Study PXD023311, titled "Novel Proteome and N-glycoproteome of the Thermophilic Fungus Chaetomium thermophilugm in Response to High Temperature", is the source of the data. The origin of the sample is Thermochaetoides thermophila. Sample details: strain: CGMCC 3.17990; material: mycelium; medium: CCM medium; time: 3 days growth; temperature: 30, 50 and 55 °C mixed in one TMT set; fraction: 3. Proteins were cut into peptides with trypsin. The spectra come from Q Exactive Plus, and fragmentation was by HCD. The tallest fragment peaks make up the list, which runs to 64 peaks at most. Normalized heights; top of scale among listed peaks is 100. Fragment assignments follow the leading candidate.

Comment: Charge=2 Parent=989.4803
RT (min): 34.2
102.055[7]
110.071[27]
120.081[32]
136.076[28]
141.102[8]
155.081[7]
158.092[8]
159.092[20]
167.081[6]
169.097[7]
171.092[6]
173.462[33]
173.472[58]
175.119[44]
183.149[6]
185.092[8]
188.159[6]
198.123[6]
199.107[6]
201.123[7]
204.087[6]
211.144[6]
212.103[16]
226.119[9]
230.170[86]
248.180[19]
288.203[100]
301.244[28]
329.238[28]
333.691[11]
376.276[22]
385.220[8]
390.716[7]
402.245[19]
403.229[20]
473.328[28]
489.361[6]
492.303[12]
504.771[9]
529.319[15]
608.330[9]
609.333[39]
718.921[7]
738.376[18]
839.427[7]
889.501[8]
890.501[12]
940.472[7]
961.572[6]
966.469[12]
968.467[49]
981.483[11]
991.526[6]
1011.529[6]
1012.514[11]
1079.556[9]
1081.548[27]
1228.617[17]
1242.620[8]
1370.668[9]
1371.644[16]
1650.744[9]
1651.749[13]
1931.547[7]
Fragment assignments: 175.119 y1 +R, 288.203 y2 +L, 403.229 y3 +N(deam), 1012.514 y8, 1242.620 y10 +TE, 1371.644 y11 +E, 329.238 b1 +(tmt)-V, 492.303 b2 +Y, 966.469 b6, 1079.556 b7 +L, 158.092 y1-NH3, 385.220 y3-H2O, 301.244 a1, 102.055 imm(E), 120.081 imm(F), 136.076 imm(Y), 230.170 whole tag
Leading candidate: (tmt)-VYN(deam)ETELFFSDN(deam)LR 0.98
Mods: a TMT 6/10/11-plex tag on the N-terminus, deamidation on N3 and deamidation on N12
Intensity explained: 41%
Bonds covered: 9 of 13
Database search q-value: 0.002
Protein match: Hydrolase-like protein (CTHT_0049390, G0SB94)
Residues: 81-94
Observed mass: 1976.946 Da